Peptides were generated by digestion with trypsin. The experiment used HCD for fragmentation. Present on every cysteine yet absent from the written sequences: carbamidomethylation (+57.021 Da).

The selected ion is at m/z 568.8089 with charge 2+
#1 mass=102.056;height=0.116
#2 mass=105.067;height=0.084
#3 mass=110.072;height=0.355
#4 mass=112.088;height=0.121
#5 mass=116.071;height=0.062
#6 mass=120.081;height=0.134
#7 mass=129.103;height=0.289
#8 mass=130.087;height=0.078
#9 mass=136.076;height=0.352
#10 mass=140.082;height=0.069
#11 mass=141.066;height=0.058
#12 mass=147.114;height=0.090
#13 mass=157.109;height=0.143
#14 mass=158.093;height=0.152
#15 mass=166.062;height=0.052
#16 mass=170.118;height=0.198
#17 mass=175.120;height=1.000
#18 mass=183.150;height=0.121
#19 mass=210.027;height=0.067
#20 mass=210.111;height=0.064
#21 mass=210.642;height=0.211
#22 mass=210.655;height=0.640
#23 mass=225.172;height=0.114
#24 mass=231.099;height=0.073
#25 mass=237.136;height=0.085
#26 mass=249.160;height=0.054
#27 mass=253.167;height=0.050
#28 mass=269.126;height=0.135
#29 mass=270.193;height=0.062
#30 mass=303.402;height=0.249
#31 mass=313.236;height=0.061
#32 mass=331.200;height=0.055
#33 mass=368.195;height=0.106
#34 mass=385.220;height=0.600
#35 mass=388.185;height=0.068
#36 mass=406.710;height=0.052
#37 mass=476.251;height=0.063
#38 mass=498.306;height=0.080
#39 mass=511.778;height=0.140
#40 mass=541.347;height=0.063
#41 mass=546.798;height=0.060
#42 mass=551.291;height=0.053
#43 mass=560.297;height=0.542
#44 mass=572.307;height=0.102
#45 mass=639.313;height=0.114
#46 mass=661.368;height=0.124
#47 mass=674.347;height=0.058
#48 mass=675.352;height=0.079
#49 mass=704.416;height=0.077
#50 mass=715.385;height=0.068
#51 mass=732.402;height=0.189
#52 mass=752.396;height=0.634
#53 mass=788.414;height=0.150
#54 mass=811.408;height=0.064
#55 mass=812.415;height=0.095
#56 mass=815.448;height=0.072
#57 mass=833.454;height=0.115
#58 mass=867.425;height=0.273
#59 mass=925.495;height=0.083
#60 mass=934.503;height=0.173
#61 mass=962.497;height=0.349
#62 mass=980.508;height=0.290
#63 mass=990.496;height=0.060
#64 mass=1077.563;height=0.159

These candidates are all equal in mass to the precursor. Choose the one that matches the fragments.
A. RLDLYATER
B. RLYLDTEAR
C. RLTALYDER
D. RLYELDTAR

The peptide is RLDLYATER (A). Totals of matched b and y ions: 13 for A, 7 for B, 6 for C and 5 for D.

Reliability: 99%
Fragment matches: y1 175.120, y4 476.251, y5 639.313, y6 752.396, y7 867.425, y8 980.508, b2 270.193, b3 385.220, b4 498.306, b5 661.368, b6 732.402, b7 833.454, b8 962.497, y1-H2O 157.109, y1-NH3 158.093, y3-NH3 388.185, b2-NH3 253.167, b3-NH3 368.195, b6-NH3 715.385, b7-H2O 815.448, a6 704.416, a8 934.503, precursor-NH3++ 560.297, TE internal 231.099, imm(E) 102.056, imm(R-NH3) 112.088, imm(Y) 136.076